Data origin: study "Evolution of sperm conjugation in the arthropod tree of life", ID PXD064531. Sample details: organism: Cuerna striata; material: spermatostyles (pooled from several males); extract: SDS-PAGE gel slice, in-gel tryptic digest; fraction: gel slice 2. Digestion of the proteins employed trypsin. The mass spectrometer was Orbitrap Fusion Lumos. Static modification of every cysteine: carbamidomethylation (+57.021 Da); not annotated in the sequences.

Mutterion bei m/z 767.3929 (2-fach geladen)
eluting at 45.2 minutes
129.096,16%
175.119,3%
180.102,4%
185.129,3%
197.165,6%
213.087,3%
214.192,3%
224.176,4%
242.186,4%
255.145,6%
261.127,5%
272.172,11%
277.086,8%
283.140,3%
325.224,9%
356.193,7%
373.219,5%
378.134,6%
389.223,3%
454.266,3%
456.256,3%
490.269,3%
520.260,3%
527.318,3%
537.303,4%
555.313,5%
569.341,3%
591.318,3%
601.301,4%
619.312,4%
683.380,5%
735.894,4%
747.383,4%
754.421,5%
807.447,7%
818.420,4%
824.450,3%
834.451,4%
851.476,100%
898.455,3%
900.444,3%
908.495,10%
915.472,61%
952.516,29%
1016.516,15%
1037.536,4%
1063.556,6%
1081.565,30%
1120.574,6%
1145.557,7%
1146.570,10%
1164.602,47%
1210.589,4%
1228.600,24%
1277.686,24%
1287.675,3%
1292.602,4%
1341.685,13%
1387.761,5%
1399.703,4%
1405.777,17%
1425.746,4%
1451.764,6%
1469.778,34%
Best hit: KLM[+15.9949]ETPANLM[+15.9949]TPR
Match probability: 99%
Molecular formula: C64H112N18O21S2
Mass error: +1.4 ppm
Share of listed intensity explained: 62%
Residues whose order the peaks leave open: K1-L2, N8-L9
Peak labels: y1+ 175.12 | y2+ 272.17 | y3+ 373.22 | y4+ 520.26 | y6+ 747.38 | y7+ 818.42 | y8+ 915.47 | y9+ 1016.52 | y10+ 1145.56 | y11+ 1292.60 | b2+ 242.19 | b3+ 389.22 | b5+ 619.31 | y2-NH3+ 255.15 | y3-NH3+ 356.19 | y4-CH4SO+ 456.26 | y5-CH4SO+ 569.34 | y6-CH4SO+ 683.38 | y7-CH4SO+ 754.42 | y8-CH4SO+ 851.48 | y9-CH4SO+ 952.52 | y10-CH4SO+ 1081.57 | y11-CH4SO+ 1228.60 | y12-CH4SO+ 1341.69 | b2-H2O+ 224.18 | b3-CH4SO+ 325.22 | b4-CH4SO+ 454.27 | b5-CH4SO+ 555.31 | b5-H2O+ 601.30 | a2+ 214.19 | a5+ 591.32 | internal PAN 283.14 | internal M[+15.9949]ET 378.13 | y10+ isotope 1146.57